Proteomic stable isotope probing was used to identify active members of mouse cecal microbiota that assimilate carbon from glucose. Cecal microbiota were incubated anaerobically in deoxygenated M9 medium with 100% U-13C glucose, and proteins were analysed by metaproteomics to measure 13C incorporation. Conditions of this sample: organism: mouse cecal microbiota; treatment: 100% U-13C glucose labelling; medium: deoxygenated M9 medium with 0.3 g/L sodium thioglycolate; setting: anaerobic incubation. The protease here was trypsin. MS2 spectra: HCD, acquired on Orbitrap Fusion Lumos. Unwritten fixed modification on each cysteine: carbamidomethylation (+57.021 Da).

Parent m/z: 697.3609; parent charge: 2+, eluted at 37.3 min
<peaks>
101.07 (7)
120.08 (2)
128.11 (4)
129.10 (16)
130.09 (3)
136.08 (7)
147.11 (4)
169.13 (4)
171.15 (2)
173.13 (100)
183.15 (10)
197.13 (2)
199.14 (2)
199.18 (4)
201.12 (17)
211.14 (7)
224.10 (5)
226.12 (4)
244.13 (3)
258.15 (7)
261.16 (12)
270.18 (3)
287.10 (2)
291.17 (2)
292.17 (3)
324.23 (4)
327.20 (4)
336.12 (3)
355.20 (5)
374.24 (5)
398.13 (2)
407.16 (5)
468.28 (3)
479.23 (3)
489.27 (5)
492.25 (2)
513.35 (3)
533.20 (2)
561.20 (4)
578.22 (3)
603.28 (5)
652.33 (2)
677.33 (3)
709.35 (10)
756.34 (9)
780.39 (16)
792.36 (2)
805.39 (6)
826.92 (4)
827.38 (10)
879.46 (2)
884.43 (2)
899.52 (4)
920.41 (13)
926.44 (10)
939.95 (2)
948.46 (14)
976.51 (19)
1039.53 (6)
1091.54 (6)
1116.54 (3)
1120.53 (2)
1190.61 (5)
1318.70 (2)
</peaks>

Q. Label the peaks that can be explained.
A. y1 +K = 147.11 | y3 +GS = 291.17 | y5 +GM = 479.23 | y8 +GGY = 756.34 | y9 +A = 827.38 | y10 +V = 926.44 | y11 +I = 1039.53 | b4 = 355.20 | b5 +I = 468.28 | y1-H2O = 129.10 | y1-NH3 = 130.09 | b3-H2O = 224.10 | a4 = 327.20 | immonium Y = 136.08

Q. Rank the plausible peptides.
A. GSPIIVAGGYGMGSK (confidence 99%)

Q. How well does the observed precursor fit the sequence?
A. Theoretical m/z = 697.3608, thus error = +0.1 ppm.

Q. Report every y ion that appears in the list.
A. y1, y3, y5, y8, y9, y10 and y11.

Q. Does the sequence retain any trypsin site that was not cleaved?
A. No missed sites.

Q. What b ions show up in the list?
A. b4 and b5.